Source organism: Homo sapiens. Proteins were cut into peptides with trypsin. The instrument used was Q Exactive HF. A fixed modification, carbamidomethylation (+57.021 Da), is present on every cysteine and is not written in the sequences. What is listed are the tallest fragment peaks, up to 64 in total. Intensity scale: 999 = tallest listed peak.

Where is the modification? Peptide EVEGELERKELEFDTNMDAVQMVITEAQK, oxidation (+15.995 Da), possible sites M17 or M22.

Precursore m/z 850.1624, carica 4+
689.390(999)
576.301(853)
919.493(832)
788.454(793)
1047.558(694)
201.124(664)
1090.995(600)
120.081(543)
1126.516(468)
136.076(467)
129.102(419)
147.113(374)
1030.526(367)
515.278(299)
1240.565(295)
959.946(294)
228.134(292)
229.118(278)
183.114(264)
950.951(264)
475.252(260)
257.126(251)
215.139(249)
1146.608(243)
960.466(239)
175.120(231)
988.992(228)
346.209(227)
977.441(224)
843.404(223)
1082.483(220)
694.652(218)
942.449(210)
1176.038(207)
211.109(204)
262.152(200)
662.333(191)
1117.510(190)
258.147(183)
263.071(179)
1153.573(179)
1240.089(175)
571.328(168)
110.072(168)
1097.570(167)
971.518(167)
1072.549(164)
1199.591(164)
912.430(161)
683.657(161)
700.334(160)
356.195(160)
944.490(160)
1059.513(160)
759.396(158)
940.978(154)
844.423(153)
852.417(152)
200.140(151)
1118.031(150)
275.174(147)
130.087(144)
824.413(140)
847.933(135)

The modification resides on M17; written in full, EVEGELERKELEFDTNM(+15.99)DAVQMVITEAQK. Placement on M17 fits y8+ at 919.493, y9+ at 1047.558 and b19++ at 1126.516; placement on M22 does not.

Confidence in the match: 0.99
Explained peaks: {"120.081": "immonium F", "129.102": "y1-H2O+", "130.087": "y1-NH3+", "147.113": "y1+", "200.140": "int(VQ-CO)", "201.124": "a2+", "211.109": "b2-H2O+", "215.139": "int(IT)", "228.134": "int(VQ)", "229.118": "b2+", "258.147": "y2-NH3+", "263.071": "int(M(+15.99)D)", "275.174": "y2+", "346.209": "y3+", "475.252": "y4+", "515.278": "y9-H2O++", "576.301": "y5+", "689.390": "y6+", "788.454": "y7+", "843.404": "b14-H2O++", "852.417": "b14++", "919.493": "y8+", "942.449": "b8+", "950.951": "b16-H2O++", "959.946": "b16++", "1030.526": "y9-NH3+", "1047.558": "y9+", "1082.483": "b18-NH3++", "1090.995": "b18++", "1117.510": "b19-H2O++", "1126.516": "b19++", "1146.608": "y10+", "1176.038": "b20++", "1199.591": "b10+", "1240.089": "b21++"}